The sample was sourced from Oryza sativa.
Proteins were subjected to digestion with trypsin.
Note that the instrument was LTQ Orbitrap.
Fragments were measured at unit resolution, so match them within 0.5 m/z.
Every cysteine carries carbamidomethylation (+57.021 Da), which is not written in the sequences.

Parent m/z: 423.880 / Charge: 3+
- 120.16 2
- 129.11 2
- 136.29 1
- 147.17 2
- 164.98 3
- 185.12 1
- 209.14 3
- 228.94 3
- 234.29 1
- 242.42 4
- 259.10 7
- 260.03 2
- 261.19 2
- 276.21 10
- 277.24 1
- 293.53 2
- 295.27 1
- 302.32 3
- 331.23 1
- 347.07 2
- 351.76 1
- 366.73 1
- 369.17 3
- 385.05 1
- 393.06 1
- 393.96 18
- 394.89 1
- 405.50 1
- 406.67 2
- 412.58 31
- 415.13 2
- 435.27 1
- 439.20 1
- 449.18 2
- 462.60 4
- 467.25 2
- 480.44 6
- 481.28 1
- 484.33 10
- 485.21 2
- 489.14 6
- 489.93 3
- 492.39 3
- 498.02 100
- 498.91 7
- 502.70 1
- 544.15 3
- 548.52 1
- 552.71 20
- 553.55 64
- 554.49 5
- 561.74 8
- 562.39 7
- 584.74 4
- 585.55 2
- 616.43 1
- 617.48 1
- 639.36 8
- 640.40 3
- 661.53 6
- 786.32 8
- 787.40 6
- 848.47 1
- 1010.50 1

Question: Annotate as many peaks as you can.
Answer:
ion	m/z
y(5)	639.36
y(6)	786.32
y(6)^2	393.96
y(7)^2	462.60
y(8)^2	498.02
y(9)^2	561.74
b(2)	276.21
b(4)	484.33
b(8)	1010.50
b(2)-17	259.10
b(9)-18^2 or y(9)-17^2	553.55
b(4) iso1	485.21
y(5) iso1	640.40

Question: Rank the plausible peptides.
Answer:
#1 FQAHFSEYLK (confident, 99%)

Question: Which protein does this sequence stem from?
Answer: Large ribosomal subunit protein uL18z (RPL5A, Q0JGY1), residues 219 to 228 (other genes whose proteins hold it: 3).

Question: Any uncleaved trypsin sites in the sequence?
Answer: There are none.

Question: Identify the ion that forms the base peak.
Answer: Ion: y(8)^2. m/z: 498.02. Corresponds to the last 8 residues (AHFSEYLK), charge 2+.